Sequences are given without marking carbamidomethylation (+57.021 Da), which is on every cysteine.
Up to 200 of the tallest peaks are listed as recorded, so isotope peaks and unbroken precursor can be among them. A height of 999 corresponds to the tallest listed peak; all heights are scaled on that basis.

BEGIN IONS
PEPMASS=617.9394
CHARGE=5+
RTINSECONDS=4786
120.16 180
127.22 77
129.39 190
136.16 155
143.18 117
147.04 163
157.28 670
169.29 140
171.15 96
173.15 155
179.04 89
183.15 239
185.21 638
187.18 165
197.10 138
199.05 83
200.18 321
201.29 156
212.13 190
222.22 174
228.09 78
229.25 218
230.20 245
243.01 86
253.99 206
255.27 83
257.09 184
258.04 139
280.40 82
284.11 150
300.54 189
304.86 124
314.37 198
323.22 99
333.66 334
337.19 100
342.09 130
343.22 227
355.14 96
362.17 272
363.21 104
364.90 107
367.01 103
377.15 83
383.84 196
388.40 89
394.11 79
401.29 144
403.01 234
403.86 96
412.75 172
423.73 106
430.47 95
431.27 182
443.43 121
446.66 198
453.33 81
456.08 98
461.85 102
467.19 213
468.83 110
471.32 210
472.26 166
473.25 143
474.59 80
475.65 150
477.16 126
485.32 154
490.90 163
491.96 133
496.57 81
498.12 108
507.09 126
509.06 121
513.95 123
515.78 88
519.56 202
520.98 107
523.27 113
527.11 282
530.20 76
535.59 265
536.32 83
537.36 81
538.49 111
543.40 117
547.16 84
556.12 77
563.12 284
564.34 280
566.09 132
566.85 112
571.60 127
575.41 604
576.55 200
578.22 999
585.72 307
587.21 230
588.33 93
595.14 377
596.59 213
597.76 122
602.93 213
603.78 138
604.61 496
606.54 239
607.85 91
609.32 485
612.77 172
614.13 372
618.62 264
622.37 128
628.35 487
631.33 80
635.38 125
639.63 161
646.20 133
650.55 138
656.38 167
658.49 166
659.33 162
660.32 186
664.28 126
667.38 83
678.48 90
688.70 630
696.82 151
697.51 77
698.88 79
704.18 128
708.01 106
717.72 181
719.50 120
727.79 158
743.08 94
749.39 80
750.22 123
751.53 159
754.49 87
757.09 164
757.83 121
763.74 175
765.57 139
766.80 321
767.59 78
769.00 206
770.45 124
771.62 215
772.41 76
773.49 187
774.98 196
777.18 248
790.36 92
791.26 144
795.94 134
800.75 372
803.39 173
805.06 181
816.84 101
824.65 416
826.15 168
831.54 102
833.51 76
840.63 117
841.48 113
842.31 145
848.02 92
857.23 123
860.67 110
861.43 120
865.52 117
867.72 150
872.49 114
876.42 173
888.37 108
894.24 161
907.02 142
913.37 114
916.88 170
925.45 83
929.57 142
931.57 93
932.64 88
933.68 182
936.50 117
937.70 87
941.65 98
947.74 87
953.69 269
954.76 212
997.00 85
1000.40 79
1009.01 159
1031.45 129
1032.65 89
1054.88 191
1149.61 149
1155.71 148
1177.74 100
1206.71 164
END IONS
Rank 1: AIVEAGRTDIEVVAINDLGPVETNAHLLR (99%)
Formula: C134H225N39O44; Calculated monoisotopic mass: 3084.6568 Da; Precursor error: +1.2 ppm; Cleavages seen: 10 of 28; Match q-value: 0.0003; Measured neutral mass: 3084.661 Da; Order not shown by the fragments: A1-I2, V3-R7, T8-E11, V12-L18, P20-V21, T23-N24, L27-R29
Annotated peaks: a2 = 157.28; b2 = 185.21; y10^2 = 575.41; y5 = 609.32; y7 = 824.65; y8 = 953.69; y11 = 1206.71; y10 = 1149.61; b11 = 1155.71; y3 = 401.29; y4 = 538.49; b7 = 697.51

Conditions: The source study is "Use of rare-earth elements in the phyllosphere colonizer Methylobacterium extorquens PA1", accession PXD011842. Species: Methylorubrum extorquens PA1. Recorded for this sample: strain: PA1; material: bacterial cells. Digestion of the proteins employed trypsin. Setup: Orbitrap Fusion, HCD. Fragment m/z values are accurate only to about 0.5.